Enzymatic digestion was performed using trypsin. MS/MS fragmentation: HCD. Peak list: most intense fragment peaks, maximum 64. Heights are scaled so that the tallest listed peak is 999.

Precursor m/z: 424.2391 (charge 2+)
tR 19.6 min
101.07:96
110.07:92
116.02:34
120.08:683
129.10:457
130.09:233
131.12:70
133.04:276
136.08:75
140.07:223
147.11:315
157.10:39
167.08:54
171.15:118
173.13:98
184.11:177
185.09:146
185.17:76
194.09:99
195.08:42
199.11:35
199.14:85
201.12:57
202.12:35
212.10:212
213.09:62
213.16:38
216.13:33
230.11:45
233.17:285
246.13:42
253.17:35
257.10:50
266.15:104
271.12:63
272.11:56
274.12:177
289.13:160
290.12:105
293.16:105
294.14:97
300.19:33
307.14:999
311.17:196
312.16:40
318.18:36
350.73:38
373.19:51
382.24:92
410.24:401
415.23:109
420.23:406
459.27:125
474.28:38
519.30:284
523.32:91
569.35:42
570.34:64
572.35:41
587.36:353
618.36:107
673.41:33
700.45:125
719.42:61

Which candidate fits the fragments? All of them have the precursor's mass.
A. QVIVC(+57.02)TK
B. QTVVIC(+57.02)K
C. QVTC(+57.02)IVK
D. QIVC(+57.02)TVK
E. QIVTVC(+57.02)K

QTVVIC(+57.02)K, option B. b and y ions matched: 2 for A, 7 for B, 3 for C, 2 for D and 3 for E.

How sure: 99%
Annotation: y1 at 147.11; y2 at 307.14; y3 at 420.23; y4 at 519.30; y5 at 618.36; y6 at 719.42; b2 at 230.11; y1-H2O at 129.10; y1-NH3 at 130.09; y2-H2O at 289.13; y2-NH3 at 290.12; b2-H2O at 212.10; b2-NH3 at 213.09; b3-H2O at 311.17; b3-NH3 at 312.16; b4-H2O at 410.24; b5-H2O at 523.32; a1 at 101.07; a2 at 202.12; prec-H2O^2 at 415.23; internal VV-CO at 171.15; internal TV-CO at 173.13; internal VI-CO at 185.17; internal VV at 199.14; internal TV at 201.12; internal VI at 213.16; internal IC(+57.02)-CO at 246.13; internal IC(+57.02) at 274.12; internal TVV at 300.19; internal VIC(+57.02) at 373.19; imm C(cam) at 133.04